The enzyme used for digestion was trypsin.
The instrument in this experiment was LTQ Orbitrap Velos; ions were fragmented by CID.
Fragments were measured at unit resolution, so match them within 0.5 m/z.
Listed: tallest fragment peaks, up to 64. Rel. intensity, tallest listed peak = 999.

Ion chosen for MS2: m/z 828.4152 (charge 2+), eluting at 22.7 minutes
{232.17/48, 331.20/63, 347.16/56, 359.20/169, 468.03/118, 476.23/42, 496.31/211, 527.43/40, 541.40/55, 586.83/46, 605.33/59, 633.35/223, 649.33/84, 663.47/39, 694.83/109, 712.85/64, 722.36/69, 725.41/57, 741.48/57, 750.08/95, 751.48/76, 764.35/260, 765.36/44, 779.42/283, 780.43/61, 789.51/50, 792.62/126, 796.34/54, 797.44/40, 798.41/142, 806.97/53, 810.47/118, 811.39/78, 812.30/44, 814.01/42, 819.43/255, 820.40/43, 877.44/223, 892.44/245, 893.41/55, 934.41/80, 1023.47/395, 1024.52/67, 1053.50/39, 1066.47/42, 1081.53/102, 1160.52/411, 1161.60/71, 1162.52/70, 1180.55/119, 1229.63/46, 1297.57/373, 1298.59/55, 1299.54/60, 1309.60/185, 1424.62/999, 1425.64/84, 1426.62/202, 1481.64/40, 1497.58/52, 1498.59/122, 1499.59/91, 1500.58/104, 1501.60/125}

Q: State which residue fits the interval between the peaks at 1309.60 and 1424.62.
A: Observed 115.02, residue mass 115.03, matched to aspartate (D).

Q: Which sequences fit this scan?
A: [+229.1629]-EHHMLGFVEDGR - 99%

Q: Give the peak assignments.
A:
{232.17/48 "y2", 331.20/63 "a1", 347.16/56 "y3", 359.20/169 "b1", 468.03/118 "unknown", 476.23/42 "y4", 496.31/211 "b2", 527.43/40 "unknown", 541.40/55 "unknown", 586.83/46 "unknown", 605.33/59 "a3", 633.35/223 "b3", 649.33/84 "y11++", 663.47/39 "unknown", 694.83/109 "unknown", 712.85/64 "b10++", 722.36/69 "y6", 725.41/57 "unknown", 741.48/57 "unknown", 750.08/95 "unknown", 751.48/76 "unknown", 764.35/260 "b4", 765.36/44 "b4 isotope", 779.42/283 "y7", 780.43/61 "y7 isotope", 789.51/50 "unknown", 792.62/126 "unknown", 796.34/54 "unknown", 797.44/40 "unknown", 798.41/142 "unknown", 806.97/53 "unknown", 810.47/118 "unknown", 811.39/78 "unknown", 812.30/44 "unknown", 814.01/42 "unknown", 819.43/255 "p-H2O++", 820.40/43 "unknown", 877.44/223 "b5", 892.44/245 "y8", 893.41/55 "y8 isotope", 934.41/80 "b6", 1023.47/395 "y9", 1024.52/67 "y9 isotope", 1053.50/39 "a7", 1066.47/42 "unknown", 1081.53/102 "b7", 1160.52/411 "y10", 1161.60/71 "y10 isotope", 1162.52/70 "unknown", 1180.55/119 "b8", 1229.63/46 "unknown", 1297.57/373 "y11", 1298.59/55 "y11 isotope", 1299.54/60 "unknown", 1309.60/185 "b9", 1424.62/999 "b10", 1425.64/84 "b10 isotope", 1426.62/202 "unknown", 1481.64/40 "b11", 1497.58/52 "unknown", 1498.59/122 "unknown", 1499.59/91 "unknown", 1500.58/104 "unknown", 1501.60/125 "unknown"}